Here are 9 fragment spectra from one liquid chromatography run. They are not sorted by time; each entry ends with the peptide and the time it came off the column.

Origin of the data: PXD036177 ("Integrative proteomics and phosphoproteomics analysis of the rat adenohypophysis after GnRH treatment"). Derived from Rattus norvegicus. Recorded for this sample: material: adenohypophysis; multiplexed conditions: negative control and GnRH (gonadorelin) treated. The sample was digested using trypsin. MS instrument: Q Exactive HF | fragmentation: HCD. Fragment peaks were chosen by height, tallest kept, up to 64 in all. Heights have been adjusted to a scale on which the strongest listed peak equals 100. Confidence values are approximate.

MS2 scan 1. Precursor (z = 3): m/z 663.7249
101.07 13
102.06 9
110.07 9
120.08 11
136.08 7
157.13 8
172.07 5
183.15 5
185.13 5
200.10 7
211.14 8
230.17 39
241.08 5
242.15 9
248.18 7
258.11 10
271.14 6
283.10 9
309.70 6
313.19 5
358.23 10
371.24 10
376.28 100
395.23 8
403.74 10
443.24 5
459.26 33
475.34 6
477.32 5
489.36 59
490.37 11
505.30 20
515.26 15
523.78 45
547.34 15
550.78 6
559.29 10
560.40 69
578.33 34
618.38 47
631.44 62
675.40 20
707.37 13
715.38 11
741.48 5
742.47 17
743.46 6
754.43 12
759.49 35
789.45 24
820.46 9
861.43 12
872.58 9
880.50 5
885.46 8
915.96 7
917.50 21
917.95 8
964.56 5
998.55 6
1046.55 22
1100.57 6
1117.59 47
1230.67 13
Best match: [TMT6plex]-QFLGNQEAIQAAIK[TMT6plex] (confident, 99%)
Assigned peaks: 101.07 (imm(Q)); 102.06 (imm(E)); 120.08 (imm(F)); 157.13 (int AI-CO); 172.07 (int GN); 185.13 (int AI); 200.10 (int QA); 230.17 (cleaved tag); 242.15 (int IQ); 258.11 (int QE); 271.14 (int QAA); 313.19 (int AIQ); 358.23 (b1); 376.28 (y1); 489.36 (y2); 505.30 (b2); 560.40 (y3); 618.38 (b3); 631.44 (y4); 675.40 (b4); 742.47 (y5-NH3); 759.49 (y5); 789.45 (b5); 872.58 (y6); 917.50 (b6); 1046.55 (b7); 1100.57 (b8-NH3); 1117.59 (b8); 1230.67 (b9)
RT: 45.6 min

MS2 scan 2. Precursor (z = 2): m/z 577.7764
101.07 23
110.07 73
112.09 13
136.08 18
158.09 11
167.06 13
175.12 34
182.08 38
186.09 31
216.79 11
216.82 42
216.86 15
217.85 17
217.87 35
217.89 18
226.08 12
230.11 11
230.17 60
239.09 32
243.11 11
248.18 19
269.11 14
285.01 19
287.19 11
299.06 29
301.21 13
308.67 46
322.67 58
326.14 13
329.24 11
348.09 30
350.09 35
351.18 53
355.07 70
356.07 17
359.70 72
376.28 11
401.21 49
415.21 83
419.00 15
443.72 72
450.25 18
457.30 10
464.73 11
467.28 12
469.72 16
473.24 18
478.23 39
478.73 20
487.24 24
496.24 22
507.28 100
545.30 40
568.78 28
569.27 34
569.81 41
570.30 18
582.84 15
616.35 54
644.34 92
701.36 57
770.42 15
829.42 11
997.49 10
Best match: [TMT6plex]-GYGHGQGSY (confident, 99%)
Assigned peaks: 101.07 (imm(Q)); 110.07 (imm(H)); 136.08 (imm(Y)); 158.09 (int GQ-CO); 182.08 (y1); 186.09 (int GQ); 230.17 (cleaved tag); 243.11 (int GQG); 269.11 (y2); 287.19 (b1); 322.67 (b4++); 326.14 (y3); 351.18 (b5++); 415.21 (b6++); 443.72 (b7++); 450.25 (b2); 478.23 (b8-H2O++); 478.73 (b8-NH3++); 487.24 (b8++); 507.28 (b3); 569.27 (precursor-NH3++); 616.35 (a4); 644.34 (b4); 701.36 (b5); 829.42 (b6)
RT: 12.6 min

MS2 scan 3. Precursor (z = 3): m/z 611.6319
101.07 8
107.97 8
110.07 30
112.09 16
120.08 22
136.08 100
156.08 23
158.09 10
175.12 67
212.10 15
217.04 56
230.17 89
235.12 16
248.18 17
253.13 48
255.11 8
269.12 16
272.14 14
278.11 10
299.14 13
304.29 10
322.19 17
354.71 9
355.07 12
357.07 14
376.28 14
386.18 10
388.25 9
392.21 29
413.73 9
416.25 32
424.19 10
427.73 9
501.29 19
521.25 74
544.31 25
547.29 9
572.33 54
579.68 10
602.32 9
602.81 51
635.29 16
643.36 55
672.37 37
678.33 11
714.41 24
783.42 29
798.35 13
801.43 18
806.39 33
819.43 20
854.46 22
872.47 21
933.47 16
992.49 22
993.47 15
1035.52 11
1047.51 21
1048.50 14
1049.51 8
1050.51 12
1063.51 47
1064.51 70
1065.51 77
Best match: [TMT6plex]-AAEAAASAYYNPGNPH (confident, 99%)
Assigned peaks: 110.07 (imm(H)); 136.08 (imm(Y)); 156.08 (y1); 230.17 (cleaved tag); 235.12 (y2-H2O); 253.13 (y2); 269.12 (int NPG); 424.19 (y4); 501.29 (b3); 521.25 (y5); 572.33 (b4); 635.29 (y6); 643.36 (b5); 714.41 (b6); 783.42 (b7-H2O); 798.35 (y7); 801.43 (b7); 854.46 (b8-H2O); 872.47 (b8); 1035.52 (b9)
RT: 27.1 min

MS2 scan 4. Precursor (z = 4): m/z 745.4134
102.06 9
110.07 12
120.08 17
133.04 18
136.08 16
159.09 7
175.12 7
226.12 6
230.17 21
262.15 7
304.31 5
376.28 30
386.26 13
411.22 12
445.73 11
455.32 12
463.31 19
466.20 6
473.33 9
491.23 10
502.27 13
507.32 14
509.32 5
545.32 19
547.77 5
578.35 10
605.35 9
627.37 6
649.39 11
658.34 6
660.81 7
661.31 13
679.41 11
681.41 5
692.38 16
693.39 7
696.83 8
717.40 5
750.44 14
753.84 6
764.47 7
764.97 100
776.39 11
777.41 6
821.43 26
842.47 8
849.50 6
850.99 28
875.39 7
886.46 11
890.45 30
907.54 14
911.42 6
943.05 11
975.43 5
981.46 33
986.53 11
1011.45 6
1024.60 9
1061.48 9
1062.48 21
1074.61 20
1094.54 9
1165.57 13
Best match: [TMT6plex]-SVEFEC[Carbamidomethyl]LALGDPK[TMT6plex]PQVTWSK[TMT6plex] (confident, 99%)
Assigned peaks: 102.06 (imm(E)); 120.08 (imm(F)); 133.04 (imm(C(cam))); 159.09 (imm(W)); 226.12 (int PQ); 230.17 (cleaved tag); 376.28 (y1); 455.32 (int PK[TMT6plex]); 463.31 (y2); 545.32 (b3); 605.35 (y12+++); 627.37 (int GDPK[TMT6plex]); 649.39 (y3); 692.38 (b4); 750.44 (y4); 764.97 (y9++); 821.43 (b5); 842.47 (y11-NH3++); 849.50 (y5); 850.99 (y11++); 907.54 (y12++); 943.05 (y13++); 981.46 (b6); 1074.61 (y7); 1094.54 (b7); 1165.57 (b8)
RT: 47.7 min

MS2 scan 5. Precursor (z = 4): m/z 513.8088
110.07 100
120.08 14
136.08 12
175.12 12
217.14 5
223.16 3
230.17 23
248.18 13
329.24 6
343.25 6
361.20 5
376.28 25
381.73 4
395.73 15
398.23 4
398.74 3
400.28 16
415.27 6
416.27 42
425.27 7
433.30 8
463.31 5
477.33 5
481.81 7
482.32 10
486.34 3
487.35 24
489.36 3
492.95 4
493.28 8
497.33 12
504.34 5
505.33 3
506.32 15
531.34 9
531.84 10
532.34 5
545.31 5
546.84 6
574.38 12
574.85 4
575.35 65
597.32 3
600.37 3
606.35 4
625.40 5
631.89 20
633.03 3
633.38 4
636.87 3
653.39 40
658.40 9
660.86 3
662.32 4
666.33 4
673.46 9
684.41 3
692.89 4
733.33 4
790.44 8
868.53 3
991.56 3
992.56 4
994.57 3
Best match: [TMT6plex]-LYFHIGETEK[TMT6plex]K[TMT6plex] (confident, 99%)
Assigned peaks: 110.07 (imm(H)); 120.08 (imm(F)); 136.08 (imm(Y)); 230.17 (cleaved tag); 343.25 (b1); 376.28 (y1); 395.73 (b4++); 482.32 (y4++); 506.32 (b2); 546.84 (y5++); 575.35 (y6++); 625.40 (a3); 631.89 (y7++); 653.39 (b3); 790.44 (b4)
RT: 37.1 min

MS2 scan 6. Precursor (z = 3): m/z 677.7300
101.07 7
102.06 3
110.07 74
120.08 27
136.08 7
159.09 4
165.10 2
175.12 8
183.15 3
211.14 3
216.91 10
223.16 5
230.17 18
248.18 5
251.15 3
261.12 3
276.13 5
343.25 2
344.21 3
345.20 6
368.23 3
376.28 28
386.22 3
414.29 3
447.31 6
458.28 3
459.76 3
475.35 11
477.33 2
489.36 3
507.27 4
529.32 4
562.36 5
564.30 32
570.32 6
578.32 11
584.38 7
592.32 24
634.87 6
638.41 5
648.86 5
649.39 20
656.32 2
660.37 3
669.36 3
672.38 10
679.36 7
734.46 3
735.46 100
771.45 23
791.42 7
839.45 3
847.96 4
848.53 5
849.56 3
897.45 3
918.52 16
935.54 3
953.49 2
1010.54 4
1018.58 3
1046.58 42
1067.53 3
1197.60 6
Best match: [TMT6plex]-LAEEVFQHIPYVK[TMT6plex] (confident, 99%)
Assigned peaks: 101.07 (imm(Q)); 102.06 (imm(E)); 110.07 (imm(H)); 120.08 (imm(F)); 136.08 (imm(Y)); 183.15 (int IP-CO); 211.14 (int IP); 223.16 (int HI-CO); 230.17 (cleaved tag); 251.15 (int HI); 261.12 (int PY); 276.13 (int FQ); 343.25 (b1); 368.23 (y4++); 376.28 (y1); 414.29 (b2); 475.35 (y2); 592.32 (b8++); 638.41 (y3); 648.86 (b9++); 672.38 (b4); 735.46 (y4); 771.45 (b5); 918.52 (b6); 1018.58 (a7); 1046.58 (b7)
RT: 48.7 min

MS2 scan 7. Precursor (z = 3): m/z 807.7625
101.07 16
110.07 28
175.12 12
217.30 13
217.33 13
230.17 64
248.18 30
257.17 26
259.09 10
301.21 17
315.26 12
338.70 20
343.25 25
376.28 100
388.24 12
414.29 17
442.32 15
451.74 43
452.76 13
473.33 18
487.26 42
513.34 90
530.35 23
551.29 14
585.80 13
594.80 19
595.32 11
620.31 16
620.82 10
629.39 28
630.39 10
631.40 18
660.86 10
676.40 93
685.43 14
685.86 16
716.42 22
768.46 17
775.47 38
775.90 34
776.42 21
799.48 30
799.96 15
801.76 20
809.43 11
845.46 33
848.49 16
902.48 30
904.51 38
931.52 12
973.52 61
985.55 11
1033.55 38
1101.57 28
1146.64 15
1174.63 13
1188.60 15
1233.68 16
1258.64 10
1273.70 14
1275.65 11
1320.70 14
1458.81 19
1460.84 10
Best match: [TMT6plex]-AIGSASEGAQSSLQ[Deamidated]EVYHK[TMT6plex] (confident, 99%)
Assigned peaks: 101.07 (imm(Q)); 110.07 (imm(H)); 230.17 (cleaved tag); 257.17 (y2++); 259.09 (int Q[Deamidated]E); 301.21 (b1); 338.70 (y3++); 376.28 (y1); 388.24 (y4++); 414.29 (b2); 452.76 (y5++); 513.34 (y2); 629.39 (b5); 660.86 (y9++); 676.40 (y3); 716.42 (b6); 775.47 (y4); 801.76 (precursor-H2O+++); 845.46 (b7); 902.48 (b8); 904.51 (y5); 973.52 (b9); 1033.55 (y6); 1101.57 (b10); 1146.64 (y7); 1188.60 (b11); 1233.68 (y8); 1275.65 (b12); 1320.70 (y9)
RT: 36.8 min

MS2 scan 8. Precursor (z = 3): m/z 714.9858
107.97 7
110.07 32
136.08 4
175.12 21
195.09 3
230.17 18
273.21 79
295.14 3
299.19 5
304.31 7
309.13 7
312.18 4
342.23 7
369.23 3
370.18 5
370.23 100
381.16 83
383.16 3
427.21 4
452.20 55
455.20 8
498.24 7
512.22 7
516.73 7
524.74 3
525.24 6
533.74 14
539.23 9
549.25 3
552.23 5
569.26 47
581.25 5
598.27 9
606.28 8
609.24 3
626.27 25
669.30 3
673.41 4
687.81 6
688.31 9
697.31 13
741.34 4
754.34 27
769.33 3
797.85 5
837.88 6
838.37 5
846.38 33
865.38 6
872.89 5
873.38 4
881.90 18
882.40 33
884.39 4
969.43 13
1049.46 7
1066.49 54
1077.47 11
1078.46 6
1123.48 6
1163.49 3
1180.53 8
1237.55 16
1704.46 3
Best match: [TMT6plex]-C[Trioxidation]APGYHGNPSQGQPC[Carbamidomethyl]HR (fairly confident, 90%)
Assigned peaks: 110.07 (imm(H)); 136.08 (imm(Y)); 175.12 (y1); 195.09 (int HG); 230.17 (cleaved tag); 309.13 (int HGN); 312.18 (y2); 381.16 (b1); 452.20 (b2); 455.20 (int PGYH); 512.22 (int PGYHG); 524.74 (y9-H2O++); 525.24 (y9-NH3++); 533.74 (y9++); 539.23 (b8++); 549.25 (b3); 552.23 (y4-NH3); 569.26 (y4); 606.28 (b4); 626.27 (int PGYHGN); 687.81 (y12++); 688.31 (y12++ isotope); 754.34 (y6); 797.85 (y14++); 846.38 (y15++); 865.38 (y7-NH3); 872.89 (y16-H2O++); 873.38 (y16-NH3++); 881.90 (y16++); 882.40 (y7); 969.43 (y8); 1049.46 (y9-NH3); 1066.49 (y9); 1077.47 (b8); 1163.49 (y10-NH3); 1180.53 (y10); 1237.55 (y11)
RT: 11.8 min

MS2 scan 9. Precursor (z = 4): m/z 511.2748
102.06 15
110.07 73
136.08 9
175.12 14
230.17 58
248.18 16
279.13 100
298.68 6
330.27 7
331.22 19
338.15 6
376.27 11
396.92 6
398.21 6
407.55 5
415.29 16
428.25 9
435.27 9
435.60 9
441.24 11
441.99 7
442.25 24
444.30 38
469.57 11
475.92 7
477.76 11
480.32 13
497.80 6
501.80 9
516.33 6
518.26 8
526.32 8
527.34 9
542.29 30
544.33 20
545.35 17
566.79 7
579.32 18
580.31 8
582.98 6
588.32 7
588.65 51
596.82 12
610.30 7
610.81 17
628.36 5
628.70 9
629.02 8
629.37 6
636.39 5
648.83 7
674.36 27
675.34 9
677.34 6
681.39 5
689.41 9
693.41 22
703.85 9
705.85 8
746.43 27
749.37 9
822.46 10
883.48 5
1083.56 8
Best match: [TMT6plex]-TLTSGGHAEHEGK[TMT6plex]PY (confident, 99%)
Assigned peaks: 102.06 (imm(E)); 110.07 (imm(H)); 136.08 (imm(Y)); 230.17 (cleaved tag); 279.13 (y2); 331.22 (b1); 338.15 (int HAE); 407.55 (b10+++); 415.29 (int GK[TMT6plex]); 442.25 (b7++); 444.30 (b2); 469.57 (b12+++); 477.76 (b8++); 526.32 (int EGK[TMT6plex]-H2O); 527.34 (b3-H2O); 542.29 (b9++); 544.33 (int EGK[TMT6plex]); 545.35 (b3); 580.31 (y8++); 588.65 (b13+++); 610.81 (b10++); 636.39 (y3); 648.83 (y9++); 675.34 (b11++); 677.34 (y10++); 681.39 (int HEGK[TMT6plex]); 689.41 (b5); 693.41 (y4); 703.85 (b12++); 705.85 (y11++); 746.43 (b6); 749.37 (y12++); 822.46 (y5); 883.48 (b7); 1083.56 (b9)
RT: 18.3 min